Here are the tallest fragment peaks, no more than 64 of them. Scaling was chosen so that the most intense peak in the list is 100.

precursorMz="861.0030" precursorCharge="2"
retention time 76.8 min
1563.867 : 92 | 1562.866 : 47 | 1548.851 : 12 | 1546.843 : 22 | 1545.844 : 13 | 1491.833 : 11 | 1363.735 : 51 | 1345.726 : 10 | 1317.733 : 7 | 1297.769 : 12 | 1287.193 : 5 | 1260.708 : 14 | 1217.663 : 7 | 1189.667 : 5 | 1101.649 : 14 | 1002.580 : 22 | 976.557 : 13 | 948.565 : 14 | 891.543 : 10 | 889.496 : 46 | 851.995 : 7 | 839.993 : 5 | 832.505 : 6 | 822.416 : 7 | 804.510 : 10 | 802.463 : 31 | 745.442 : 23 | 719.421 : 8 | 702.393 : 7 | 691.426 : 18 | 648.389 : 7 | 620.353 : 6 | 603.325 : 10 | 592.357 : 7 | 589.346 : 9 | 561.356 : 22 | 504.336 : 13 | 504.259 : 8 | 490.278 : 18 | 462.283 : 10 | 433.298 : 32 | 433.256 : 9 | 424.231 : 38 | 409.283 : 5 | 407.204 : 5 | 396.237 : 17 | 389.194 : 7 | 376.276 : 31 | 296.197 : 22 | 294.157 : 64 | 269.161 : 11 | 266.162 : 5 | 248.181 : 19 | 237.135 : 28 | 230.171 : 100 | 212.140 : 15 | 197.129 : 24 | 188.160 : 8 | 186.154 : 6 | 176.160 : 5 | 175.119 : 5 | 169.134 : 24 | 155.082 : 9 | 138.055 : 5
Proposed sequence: (+42.01)-AGPRPVVLSGPSGAGK(+229.16)
Certainty: 99%
Precursor error: +4.6 ppm | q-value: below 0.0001 | Protein: Guanylate kinase (Guk1, Q64520) | Position in protein: 2-17
Fragment ions: 230.17 whole tag, 296.20 internal PVV, 376.28 y1, 396.24 a4, 407.20 b4-NH3, 409.28 internal PVVL, 424.23 b4, 433.30 y2, 504.26 b5-NH3, 504.34 y3, 561.36 y4, 592.36 a6, 603.33 b6-NH3, 620.35 b6, 648.39 y5, 691.43 a7, 702.39 b7-NH3, 719.42 b7, 745.44 y6, 802.46 y7, 804.51 a8, 832.51 b8, 852.00 parent-H2O++, 889.50 y8, 948.57 a10, 976.56 b10, 1002.58 y9, 1101.65 y10, 1189.67 a13, 1217.66 b13, 1297.77 y12, 1317.73 a15, 1345.73 b15

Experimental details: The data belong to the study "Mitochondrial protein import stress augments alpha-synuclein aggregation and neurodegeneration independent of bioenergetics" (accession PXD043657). The sample material stems from Mus musculus. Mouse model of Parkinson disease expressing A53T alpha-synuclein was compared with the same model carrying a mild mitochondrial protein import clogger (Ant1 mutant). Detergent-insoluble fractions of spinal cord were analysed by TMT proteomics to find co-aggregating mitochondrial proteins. Recorded for this sample: material: spinal cord, Triton X-100 insoluble fraction; extract: 0.5% Triton X-100 insoluble fraction. Enzyme: trypsin. The instrument in this experiment was Orbitrap Fusion Lumos.